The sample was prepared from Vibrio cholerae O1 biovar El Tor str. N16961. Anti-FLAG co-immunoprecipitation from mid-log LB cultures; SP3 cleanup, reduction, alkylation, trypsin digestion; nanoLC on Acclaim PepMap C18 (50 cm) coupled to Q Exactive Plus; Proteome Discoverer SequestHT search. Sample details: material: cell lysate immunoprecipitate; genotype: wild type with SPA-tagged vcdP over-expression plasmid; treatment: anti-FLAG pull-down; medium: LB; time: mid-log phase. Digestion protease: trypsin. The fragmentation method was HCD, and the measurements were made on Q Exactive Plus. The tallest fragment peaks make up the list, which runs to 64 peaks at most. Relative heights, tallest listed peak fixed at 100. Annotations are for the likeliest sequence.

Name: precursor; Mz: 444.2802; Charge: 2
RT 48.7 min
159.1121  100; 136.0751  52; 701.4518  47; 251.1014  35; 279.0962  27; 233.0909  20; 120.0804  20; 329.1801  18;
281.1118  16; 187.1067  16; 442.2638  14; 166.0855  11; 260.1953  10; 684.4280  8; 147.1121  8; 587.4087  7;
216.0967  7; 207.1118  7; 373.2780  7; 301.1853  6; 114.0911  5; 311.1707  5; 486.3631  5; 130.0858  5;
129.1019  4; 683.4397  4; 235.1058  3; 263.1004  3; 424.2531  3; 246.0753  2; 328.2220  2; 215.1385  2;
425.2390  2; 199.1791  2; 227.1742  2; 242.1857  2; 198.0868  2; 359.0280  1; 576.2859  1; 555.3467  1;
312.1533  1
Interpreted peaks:
147.1121	y1 +K
260.1953	y2 +I
373.2780	y3 +I
486.3631	y4 +L
587.4087	y5 +T
701.4518	y6 +N
187.1067	b2 +SV
129.1019	y1-18
130.0858	y1-17
242.1857	y2-18
683.4397	y6-18
684.4280	y6-17
159.1121	a2
198.0868	int. NT-18
199.1791	int. LI-28
215.1385	int. TL
216.0967	int. NT
227.1742	int. LI
311.1707	int. NTL-18
328.2220	int. TLI
329.1801	int. NTL
442.2638	int. NTLI
Possible peptides:
- SVNTLIIK [near certain]
Formula: C40H74N10O12 | Theoretical neutral mass: 886.5488 Da | Precursor mass error: -3.3 ppm | Matched intensity: 56% | Backbone bonds with an ion: 6 of 7 | Protein: Large ribosomal subunit protein uL23 (rplW, Q9KNY6) | Species: Vibrio cholerae | Order taken from the database: S1-V2